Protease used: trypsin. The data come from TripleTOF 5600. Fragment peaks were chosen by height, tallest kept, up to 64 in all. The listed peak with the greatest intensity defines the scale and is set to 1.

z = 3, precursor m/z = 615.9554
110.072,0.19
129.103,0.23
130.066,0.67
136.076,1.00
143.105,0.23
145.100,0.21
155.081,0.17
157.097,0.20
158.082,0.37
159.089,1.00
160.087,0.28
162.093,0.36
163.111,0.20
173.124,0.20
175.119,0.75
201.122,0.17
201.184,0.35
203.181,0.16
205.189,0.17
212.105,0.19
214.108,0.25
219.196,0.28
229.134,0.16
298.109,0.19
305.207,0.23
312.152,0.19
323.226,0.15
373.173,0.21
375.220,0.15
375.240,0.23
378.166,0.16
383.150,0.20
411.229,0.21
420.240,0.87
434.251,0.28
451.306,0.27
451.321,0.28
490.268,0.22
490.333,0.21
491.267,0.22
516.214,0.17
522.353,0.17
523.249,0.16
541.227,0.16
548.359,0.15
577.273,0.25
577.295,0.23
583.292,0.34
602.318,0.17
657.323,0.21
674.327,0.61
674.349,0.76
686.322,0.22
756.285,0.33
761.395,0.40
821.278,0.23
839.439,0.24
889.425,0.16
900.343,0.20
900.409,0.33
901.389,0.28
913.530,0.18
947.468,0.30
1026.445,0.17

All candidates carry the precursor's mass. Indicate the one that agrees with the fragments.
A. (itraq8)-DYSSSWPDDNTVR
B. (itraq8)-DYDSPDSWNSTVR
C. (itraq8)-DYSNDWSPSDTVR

(itraq8)-DYSNDWSPSDTVR, listed as C. Tally of matched b and y ions: 4 for A, 4 for B and 8 for C.

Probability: 99%
Peak labels: 159.09 is immonium W, 136.08 is immonium Y, 420.24 is b1, 674.35 is y6, 175.12 is y1, 583.29 is b2, 947.47 is y8, 577.30 is y5, 375.24 is y3, 490.27 is y4, 657.32 is y6-NH3